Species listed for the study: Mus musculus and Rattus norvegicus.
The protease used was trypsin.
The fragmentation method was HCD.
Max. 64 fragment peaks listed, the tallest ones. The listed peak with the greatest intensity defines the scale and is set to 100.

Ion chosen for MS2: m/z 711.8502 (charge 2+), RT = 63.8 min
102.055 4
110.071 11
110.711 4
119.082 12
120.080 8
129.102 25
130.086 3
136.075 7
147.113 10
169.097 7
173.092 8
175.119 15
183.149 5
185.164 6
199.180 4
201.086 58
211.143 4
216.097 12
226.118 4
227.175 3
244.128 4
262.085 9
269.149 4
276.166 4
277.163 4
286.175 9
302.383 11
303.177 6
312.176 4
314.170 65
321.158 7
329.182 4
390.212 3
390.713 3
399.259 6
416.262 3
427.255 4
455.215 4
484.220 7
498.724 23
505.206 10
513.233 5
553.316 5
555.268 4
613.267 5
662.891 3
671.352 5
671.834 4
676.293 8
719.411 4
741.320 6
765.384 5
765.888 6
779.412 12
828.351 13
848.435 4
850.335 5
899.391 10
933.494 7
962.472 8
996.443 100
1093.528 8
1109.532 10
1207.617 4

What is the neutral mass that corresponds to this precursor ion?
1421.686 Da, obtained as 2 × (m/z − 1.00728).

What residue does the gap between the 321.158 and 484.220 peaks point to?
The gap is 163.062, which matches tyrosine (Y), residue mass 163.063.

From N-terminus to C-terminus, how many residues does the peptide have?
It has 13 residues.

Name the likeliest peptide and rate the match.
AEILPASGAEYC(+71.04)K
Chance of being right: 90%
Next best: none close

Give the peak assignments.
y9 at 996.44 | b3 at 314.17 | b2 at 201.09 | y1-H2O at 129.10 | y9++ at 498.72 | y7 at 828.35 | internal ASG at 216.10 | y10 at 1109.53 | y8 at 899.39 | y1 at 147.11 | a3 at 286.18 | a2 at 173.09 | y3 at 484.22 | immonium Y at 136.08 | internal PA at 169.10 | y2 at 321.16 | a4 at 399.26 | y6 at 741.32 | internal LP-CO at 183.15 | y4 at 613.27 | internal PASGAE at 513.23 | immonium E at 102.06 | y10++ at 555.27 | b4 at 427.26 | internal LP at 211.14 | internal IL-CO at 199.18 | internal IL at 227.18 | y1-NH3 at 130.09

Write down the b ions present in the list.
b2, b3 and b4.